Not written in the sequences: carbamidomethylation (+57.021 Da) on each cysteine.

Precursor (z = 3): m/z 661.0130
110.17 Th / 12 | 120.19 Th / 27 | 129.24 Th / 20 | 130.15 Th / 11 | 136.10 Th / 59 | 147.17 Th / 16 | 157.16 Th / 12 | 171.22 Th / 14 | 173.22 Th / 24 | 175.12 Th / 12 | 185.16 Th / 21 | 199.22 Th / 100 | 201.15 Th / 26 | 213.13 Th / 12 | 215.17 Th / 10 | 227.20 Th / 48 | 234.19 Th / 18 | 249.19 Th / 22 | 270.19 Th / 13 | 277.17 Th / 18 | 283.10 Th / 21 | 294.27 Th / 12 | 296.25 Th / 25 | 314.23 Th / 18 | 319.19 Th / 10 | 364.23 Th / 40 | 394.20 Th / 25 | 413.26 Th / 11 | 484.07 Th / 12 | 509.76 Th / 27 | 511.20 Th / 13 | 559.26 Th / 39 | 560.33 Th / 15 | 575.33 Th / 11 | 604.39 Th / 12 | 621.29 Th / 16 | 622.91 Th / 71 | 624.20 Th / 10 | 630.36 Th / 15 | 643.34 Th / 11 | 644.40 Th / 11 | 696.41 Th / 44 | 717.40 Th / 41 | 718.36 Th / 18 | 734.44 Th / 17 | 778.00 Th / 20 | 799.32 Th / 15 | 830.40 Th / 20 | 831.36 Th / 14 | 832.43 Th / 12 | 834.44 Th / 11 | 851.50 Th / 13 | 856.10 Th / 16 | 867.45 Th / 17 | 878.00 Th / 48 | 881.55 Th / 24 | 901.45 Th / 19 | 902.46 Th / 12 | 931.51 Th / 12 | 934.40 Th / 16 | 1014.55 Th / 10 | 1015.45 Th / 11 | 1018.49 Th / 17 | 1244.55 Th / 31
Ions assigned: 110.17 = imm(H), 120.19 = imm(F), 136.10 = imm(Y), 147.17 = y1, 199.22 = a2, 227.20 = b2, 234.19 = y2, 296.25 = b3-H2O, 314.23 = b3, 394.20 = y3, 509.76 = y8 2+, 604.39 = y5-NH3, 621.29 = y5, 622.91 = y10 2+, 624.20 = b10 2+, 696.41 = y11 2+, 717.40 = y6-NH3, 718.36 = y6-NH3 isotope, 734.44 = y6, 778.00 = y12 2+, 834.44 = b7 or y13 2+, 878.00 = y14 2+, 881.55 = y7, 934.40 = y15 2+, 1018.49 = y8, 1244.55 = y10
Assignment: ILSLYFPEHFINICSK, confident, 99%
Elemental formula: C94H141N21O24S; Calculated monoisotopic mass: 1980.0179 Da; Precursor mass error: -0.4 ppm; Share of listed intensity explained: 56%; Bond coverage: 13 of 15; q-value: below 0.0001; Residues whose order the peaks leave open: P7-E8, N12-I13

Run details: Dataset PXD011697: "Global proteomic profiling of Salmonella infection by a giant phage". Source species: Salmonella phage SPN3US. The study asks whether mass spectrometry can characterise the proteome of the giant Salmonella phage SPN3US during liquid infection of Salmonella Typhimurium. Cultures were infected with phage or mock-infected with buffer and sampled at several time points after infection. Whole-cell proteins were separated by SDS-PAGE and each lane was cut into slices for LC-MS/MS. Recorded for this sample: material: cells; medium: M9CA medium with glucose. Protease used: trypsin. Source instrument: Orbitrap Fusion Lumos. Fragment tolerance: 0.5 m/z.